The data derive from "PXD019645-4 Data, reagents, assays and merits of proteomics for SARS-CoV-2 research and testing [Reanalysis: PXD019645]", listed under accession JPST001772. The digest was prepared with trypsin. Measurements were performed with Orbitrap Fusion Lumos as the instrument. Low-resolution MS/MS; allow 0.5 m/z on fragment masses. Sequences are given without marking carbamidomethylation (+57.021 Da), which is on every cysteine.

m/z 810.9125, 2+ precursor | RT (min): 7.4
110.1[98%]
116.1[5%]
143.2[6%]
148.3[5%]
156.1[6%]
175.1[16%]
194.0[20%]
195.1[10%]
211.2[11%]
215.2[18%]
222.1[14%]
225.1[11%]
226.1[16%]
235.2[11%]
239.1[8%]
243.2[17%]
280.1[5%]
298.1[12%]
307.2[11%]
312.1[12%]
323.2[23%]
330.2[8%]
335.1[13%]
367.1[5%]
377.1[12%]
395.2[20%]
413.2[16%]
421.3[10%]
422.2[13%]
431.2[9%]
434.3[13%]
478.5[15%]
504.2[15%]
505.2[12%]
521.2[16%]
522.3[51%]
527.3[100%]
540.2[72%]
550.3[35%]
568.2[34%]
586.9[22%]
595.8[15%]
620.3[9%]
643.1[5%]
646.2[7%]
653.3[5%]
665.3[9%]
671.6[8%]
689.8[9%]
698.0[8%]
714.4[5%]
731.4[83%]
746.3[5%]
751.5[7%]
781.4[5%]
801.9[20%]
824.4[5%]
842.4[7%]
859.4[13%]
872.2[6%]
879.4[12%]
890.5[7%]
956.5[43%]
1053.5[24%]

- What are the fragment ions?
  m/z 175.1: y(1) +R
m/z 434.3: y(3) +MQ
m/z 521.2: y(4) +S
m/z 731.4: y(6) +PL
m/z 859.4: y(7) +Q
m/z 956.5: y(8) +P
m/z 1053.5: y(9) +P
m/z 527.3: y(9)++
m/z 595.8: y(10)++ +H
m/z 646.2: y(11)++ +T
m/z 689.8: y(12)++ +S
m/z 746.3: y(13)++ +L
m/z 243.2: b(2) +EL
m/z 330.2: b(3) +S
m/z 431.2: b(4) +T
m/z 568.2: b(5) +H
m/z 665.3: b(6) +P
m/z 890.5: b(8) +PQ
m/z 504.2: y(4)-NH3
m/z 714.4: y(6)-NH3
m/z 842.4: y(7)-NH3
m/z 225.1: b(2)-H2O
m/z 312.1: b(3)-H2O
m/z 413.2: b(4)-H2O
m/z 550.3: b(5)-H2O
m/z 215.2: a(2)
m/z 540.2: a(5)
m/z 801.9: precursor-H2O++
m/z 110.1: immonium H

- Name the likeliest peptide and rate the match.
  ELSTHPPQPLSMQR
Certainty: secure
Not ruled out: none close

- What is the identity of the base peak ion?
  The m/z 527.3 peak is y(9)++, meaning the last 9 residues (PPQPLSMQR), charge 2+.

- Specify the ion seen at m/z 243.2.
  At m/z 243.2: b(2), corresponding to the first 2 residues (EL), charge 1+.